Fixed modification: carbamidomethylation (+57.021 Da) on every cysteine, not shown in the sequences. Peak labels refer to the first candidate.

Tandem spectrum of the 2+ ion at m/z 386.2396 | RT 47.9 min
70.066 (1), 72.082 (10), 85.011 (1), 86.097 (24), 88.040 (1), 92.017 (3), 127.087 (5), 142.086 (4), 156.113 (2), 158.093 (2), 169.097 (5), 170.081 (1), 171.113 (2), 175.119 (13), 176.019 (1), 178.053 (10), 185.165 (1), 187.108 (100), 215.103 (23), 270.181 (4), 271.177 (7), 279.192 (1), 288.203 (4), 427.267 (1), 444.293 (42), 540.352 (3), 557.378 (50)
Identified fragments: 175.119 = y1 +R; 288.203 = y2 +L; 444.293 = y4 +GV; 557.378 = y5 +L; 279.192 = y5^2+; 215.103 = b2 +DV; 158.093 = y1-NH3; 271.177 = y2-NH3; 427.267 = y4-NH3; 540.352 = y5-NH3; 88.040 = a1; 187.108 = a2; 171.113 = internal LG; 270.181 = internal VLG; 72.082 = imm(V); 86.097 = imm(L/I)
Sequence: DVLGVLR (prob. 98%)
Mods: none; Intensity explained: 89%; From protein: 2-oxoglutarate dehydrogenase, E1 component (SucA) (sucA, Q0RD67)

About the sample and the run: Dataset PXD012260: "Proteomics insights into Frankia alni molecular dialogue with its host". The specimen is from Frankia alni ACN14a. The proteins underwent trypsin digestion. The spectra were recorded on Q Exactive.